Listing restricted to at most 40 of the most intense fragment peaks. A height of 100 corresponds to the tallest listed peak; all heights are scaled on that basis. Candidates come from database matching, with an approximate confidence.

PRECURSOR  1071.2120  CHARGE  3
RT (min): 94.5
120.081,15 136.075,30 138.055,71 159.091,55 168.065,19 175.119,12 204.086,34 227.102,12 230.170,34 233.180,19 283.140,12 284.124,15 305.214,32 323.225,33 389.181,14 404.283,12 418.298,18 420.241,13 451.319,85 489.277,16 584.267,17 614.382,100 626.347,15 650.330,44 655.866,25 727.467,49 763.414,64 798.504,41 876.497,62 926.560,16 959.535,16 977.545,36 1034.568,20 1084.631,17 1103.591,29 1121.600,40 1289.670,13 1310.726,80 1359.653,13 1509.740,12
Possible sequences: {"(tmtpro)-N(deam)TEILTGSWSDQTYPEGTQAIYK(tmtpro)": "high, 99%"}
Chemical formula: C131[13C]14H221N29[15N]4O48 | Calculated monoisotopic mass: 3210.6218 Da | Error: -2.4 ppm | Matched intensity: 73% | Cleavages seen: 15 of 22 | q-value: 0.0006 | Source protein: Complement factor H (CFH, P08603) | Location: 29-51 | Precursor neutral mass: 3210.614 Da | Stretches of unproven order: T2-E3, W9-D11, Q12-Y14, P15-E16, G17-T18
Assigned peaks:
Y immonium: 136.075
W immonium: 159.091
PE internal: 227.102
PEG internal: 284.124
tag ion: 305.214
b1: 420.241
y1: 451.319
PEGTQA internal: 584.267
y2: 614.382
b3: 650.330
y9^2: 655.866
y3: 727.467
b4: 763.414
y4: 798.504
b5: 876.497
y5: 926.560
b6-H2O: 959.535
b6: 977.545
b7: 1034.568
y7: 1084.631
b8-H2O: 1103.591
b8: 1121.600
b9-H2O: 1289.670
y9: 1310.726
b11: 1509.740

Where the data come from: Organism of origin: Homo sapiens. Digestion was done with trypsin. Spectra were acquired by HCD fragmentation; the instrument was Orbitrap Exploris 480.